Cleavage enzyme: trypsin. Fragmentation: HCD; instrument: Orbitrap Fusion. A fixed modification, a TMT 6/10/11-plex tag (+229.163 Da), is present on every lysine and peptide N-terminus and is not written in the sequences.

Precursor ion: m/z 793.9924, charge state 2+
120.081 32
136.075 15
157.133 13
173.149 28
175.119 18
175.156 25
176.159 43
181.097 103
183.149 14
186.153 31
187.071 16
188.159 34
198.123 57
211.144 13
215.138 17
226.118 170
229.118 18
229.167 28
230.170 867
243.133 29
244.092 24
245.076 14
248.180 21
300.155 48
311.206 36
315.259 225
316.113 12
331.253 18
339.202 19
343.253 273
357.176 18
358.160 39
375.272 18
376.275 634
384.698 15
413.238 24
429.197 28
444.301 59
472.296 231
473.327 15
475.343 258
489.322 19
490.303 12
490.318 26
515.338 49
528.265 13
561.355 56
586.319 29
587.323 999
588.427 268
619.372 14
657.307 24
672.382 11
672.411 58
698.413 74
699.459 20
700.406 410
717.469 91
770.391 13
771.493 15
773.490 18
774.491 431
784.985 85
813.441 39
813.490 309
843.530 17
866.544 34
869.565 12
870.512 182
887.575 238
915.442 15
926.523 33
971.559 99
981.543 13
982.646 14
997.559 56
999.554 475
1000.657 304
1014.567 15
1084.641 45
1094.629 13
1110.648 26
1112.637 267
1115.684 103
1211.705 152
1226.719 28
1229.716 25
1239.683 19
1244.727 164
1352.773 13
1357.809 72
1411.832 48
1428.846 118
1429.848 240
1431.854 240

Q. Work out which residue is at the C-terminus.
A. K, lysine.

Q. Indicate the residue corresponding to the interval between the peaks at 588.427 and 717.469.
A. The gap is 129.042, which matches glutamate (E), residue mass 129.043.

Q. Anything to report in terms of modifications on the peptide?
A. The answer is no.

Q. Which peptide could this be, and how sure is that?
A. IEDLLGELVK (near certain)

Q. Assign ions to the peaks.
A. int. GE = 187.071 | int. EL-CO = 215.138 | int. DL = 229.118 | cleaved tag = 230.170 | int. EL = 243.133 | int. ED = 245.076 | int. LGE = 300.155 | a1 = 315.259 | b1 = 343.253 | int. EDL = 358.160 | y1 = 376.275 | int. LLGE = 413.238 | a2 = 444.301 | b2 = 472.296 | y2 = 475.343 | b3 = 587.323 | y3 = 588.427 | a4 = 672.411 | y4-H2O = 699.459 | b4 = 700.406 | y4 = 717.469 | y5 = 774.491 | precursor-H2O 2+ = 784.985 | b5 = 813.490 | y6-H2O = 869.565 | b6 = 870.512 | y6 = 887.575 | a7 = 971.559 | b7-H2O = 981.543 | y7-H2O = 982.646 | b7 = 999.554 | y7 = 1000.657 | a8 = 1084.641 | b8-H2O = 1094.629 | b8 = 1112.637 | y8 = 1115.684 | b9 = 1211.705 | y9-H2O = 1226.719 | y9 = 1244.727